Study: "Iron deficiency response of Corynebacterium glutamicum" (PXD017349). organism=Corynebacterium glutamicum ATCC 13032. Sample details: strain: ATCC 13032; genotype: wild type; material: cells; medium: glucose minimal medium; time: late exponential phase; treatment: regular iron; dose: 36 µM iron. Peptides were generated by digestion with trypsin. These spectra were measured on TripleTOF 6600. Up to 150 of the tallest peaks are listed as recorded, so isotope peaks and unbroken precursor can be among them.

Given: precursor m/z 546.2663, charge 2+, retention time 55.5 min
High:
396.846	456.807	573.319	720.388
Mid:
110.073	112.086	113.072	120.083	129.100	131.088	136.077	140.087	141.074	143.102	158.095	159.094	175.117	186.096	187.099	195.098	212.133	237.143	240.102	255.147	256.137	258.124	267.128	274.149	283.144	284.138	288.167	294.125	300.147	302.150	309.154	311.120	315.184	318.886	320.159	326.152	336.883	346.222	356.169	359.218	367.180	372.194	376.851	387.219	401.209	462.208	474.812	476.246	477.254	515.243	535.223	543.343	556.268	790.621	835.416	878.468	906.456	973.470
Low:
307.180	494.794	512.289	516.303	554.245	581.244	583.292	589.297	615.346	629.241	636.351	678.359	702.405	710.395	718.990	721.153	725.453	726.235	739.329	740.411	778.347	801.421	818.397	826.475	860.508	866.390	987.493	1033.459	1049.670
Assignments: {"175.117": "y1", "573.319": "y5", "720.388": "y6", "835.416": "y7", "906.456": "y8", "255.147": "y2-17", "240.102": "b3-17", "158.095": "a2", "302.150": "internal-FPG", "120.083": "imm(F)"}
Call: NAADFPGFPR [very strong, 99%]
PTMs: none
Molecular formula: C50H70N14O14
Precursor mass error: -1.4 ppm
Backbone bonds with an ion: 5 of 9
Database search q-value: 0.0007
Protein: Orotidine 5'-phosphate decarboxylase (pyrF, Q8NQ40)
Protein positions: 268-277
Taxon: Corynebacterium glutamicum
Precursor neutral mass: 1090.518 Da
Order not fixed by the main ion series: N1-A2, P6-P9